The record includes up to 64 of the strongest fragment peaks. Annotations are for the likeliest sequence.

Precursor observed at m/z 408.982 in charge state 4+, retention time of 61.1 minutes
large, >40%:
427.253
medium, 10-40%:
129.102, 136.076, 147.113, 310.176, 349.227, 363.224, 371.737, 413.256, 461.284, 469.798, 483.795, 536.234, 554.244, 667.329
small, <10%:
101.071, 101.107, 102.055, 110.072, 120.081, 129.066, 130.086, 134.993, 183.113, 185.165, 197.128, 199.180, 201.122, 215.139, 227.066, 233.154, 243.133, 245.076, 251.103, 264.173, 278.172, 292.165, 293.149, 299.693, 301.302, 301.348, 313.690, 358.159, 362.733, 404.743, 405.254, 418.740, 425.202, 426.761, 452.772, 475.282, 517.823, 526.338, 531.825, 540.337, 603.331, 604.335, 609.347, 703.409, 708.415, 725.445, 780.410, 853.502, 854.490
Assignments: b7++ (427.253); y2 (310.176); b8++ (483.795); b6++ (363.224); y4 (554.244); y1 (147.113); y1-H2O (129.102); Imm-Y (136.076); y4-H2O (536.234); y5 (667.329); b5++ (313.690); y1-NH3 (130.086); y3 (425.202); Imm-Q (101.071); b8-NH3++ (475.282); b4++ (278.172); b7-NH3++ (418.740); internal-ED (245.076); internal-LED (358.159); y2-H2O (292.165); b7 (853.502); b5-NH3 (609.347); Imm-E (102.055); internal-LE (243.133); b9++ (540.337); internal-ED-H2O (227.066); b6 (725.445); b6-NH3 (708.415); internal-LE-CO (215.139); y6 (780.410); b9-NH3++ (531.825); y2-NH3 (293.149); Imm-K (101.107)
Putative IDs:
1. RLREAVQLLEDYK	99%
PTMs: none | Calculated monoisotopic mass: 1631.8995 Da | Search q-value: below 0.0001 | Source protein: Sideroflexin-5 (Sfxn5, Q925N0) | Species: Mus musculus | Residues the ladder does not order: R1-E4

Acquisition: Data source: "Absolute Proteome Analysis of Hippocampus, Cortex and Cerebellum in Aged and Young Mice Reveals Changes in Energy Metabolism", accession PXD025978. This one is from Mus musculus. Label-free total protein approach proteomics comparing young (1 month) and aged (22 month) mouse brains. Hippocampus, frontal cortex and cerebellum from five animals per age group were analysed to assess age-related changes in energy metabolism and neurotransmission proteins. Digestion of the proteins employed trypsin. Instrument = Q Exactive HF; fragmentation = HCD.